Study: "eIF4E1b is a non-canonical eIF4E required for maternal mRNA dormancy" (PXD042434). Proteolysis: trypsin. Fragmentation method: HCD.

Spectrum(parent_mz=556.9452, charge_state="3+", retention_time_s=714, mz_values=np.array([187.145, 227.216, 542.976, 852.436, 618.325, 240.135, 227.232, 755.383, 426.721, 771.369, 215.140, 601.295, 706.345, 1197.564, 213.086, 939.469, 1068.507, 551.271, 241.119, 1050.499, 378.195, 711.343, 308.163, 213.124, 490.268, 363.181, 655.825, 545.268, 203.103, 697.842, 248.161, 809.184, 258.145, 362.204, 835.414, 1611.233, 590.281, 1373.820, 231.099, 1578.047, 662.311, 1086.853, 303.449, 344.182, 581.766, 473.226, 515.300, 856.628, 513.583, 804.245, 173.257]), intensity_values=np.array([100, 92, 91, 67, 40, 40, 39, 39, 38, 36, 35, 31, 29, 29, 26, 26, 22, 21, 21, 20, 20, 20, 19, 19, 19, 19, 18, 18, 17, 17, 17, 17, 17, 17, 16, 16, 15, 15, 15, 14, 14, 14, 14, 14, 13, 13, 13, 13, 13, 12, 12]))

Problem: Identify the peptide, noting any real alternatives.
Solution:
  KETLEESPHQQNTK, probability 99%

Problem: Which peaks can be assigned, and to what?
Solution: int TL-CO (187.145); int ET-CO (203.103); int ET-H2O (213.086); int TL (215.140); int ET (231.099); b2-H2O (240.135); b2-NH3 (241.119); y2 (248.161); b2 (258.145); int ETL (344.182); y3 (362.204); int PHQ (363.181); y6^2+ (378.195); y7^2+ (426.721); int ETLE (473.226); y4 (490.268); precursor-NH3^3+ (551.271); b10-NH3^2+ (581.766); b10^2+ (590.281); y5-NH3 (601.295); y5 (618.325); y11^2+ (655.825); y12-NH3^2+ (697.842); y12^2+ (706.345); b12^2+ (711.343); y6 (755.383); y7-NH3 (835.414); y7 (852.436); y8 (939.469); y9-H2O (1050.499); y9 (1068.507); y10 (1197.564)